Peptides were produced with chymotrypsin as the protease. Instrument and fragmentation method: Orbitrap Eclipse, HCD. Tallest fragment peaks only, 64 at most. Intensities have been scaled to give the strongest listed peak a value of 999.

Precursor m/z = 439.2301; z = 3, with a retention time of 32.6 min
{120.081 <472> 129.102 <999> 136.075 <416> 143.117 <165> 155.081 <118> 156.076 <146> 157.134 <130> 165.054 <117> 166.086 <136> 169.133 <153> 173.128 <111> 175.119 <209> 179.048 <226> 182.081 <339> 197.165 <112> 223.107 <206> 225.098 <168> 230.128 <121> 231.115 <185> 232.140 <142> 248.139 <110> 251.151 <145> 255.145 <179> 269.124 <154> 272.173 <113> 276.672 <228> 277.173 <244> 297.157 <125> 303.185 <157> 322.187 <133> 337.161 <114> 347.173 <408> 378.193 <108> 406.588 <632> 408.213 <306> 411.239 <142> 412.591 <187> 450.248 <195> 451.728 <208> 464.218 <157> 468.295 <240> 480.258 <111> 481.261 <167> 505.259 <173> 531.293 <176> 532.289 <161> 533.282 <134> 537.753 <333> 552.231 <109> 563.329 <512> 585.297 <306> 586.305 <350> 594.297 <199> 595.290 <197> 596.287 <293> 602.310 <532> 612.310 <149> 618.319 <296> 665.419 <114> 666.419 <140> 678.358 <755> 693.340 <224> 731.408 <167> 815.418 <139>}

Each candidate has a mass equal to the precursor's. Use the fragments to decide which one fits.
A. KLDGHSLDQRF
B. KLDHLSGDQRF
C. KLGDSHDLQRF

C; KLGDSHDLQRF.

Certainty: 99%
Peak identities: 166.086 is y1, 322.187 is y2, 450.248 is y3, 563.329 is y4, 678.358 is y5, 815.418 is y6, 408.213 is y6²⁺, 451.728 is y7²⁺, 537.753 is y9²⁺, 594.297 is y10²⁺, 585.297 is y10-H2O²⁺, 120.081 is immonium F